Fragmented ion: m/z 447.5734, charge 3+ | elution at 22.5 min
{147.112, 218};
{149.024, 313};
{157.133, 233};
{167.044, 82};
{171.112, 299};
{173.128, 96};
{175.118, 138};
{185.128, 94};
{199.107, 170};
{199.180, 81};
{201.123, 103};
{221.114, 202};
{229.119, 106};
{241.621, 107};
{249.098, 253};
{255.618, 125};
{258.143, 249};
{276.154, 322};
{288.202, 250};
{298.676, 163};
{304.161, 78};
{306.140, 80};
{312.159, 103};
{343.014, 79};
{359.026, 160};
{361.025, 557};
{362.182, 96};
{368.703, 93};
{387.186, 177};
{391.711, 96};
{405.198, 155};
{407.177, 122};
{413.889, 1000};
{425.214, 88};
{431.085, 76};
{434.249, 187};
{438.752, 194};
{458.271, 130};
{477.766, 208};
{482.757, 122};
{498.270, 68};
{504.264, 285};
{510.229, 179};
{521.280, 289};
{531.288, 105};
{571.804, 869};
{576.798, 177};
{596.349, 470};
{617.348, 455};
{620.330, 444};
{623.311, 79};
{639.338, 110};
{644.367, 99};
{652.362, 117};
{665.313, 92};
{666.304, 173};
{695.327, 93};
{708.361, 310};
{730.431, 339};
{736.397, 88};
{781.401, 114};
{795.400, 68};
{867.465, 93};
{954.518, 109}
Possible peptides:
#1 TPTSSHLLVEEK, high
Calculated monoisotopic mass: 1339.6983 Da | Share of listed intensity explained: 49% | Bonds covered: 11 of 11 | Neutral mass: 1339.698 Da | Order not shown by the fragments: none
Annotated peaks:
147.112,y1+
171.112,a2+
199.107,b2+
258.143,y2-H2O+
276.154,y2+
306.140,b6++
387.186,b4+
405.198,y3+
413.889,y11+++
425.214,int SSHL
434.249,y7++
477.766,y8++
504.264,y4+
510.229,int PTSSH
521.280,y9++
571.804,y10++
617.348,y5+
620.330,y11++
623.311,int PTSSHL
730.431,y6+
954.518,y8+

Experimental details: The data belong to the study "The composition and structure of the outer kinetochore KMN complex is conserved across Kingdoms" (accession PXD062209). Material from Arabidopsis thaliana was analysed. Conditions of this sample: material: cell suspension culture; extract: GSrhino affinity purification, on-bead digest. The peptides result from digestion with trypsin. The spectra were recorded on Q Exactive.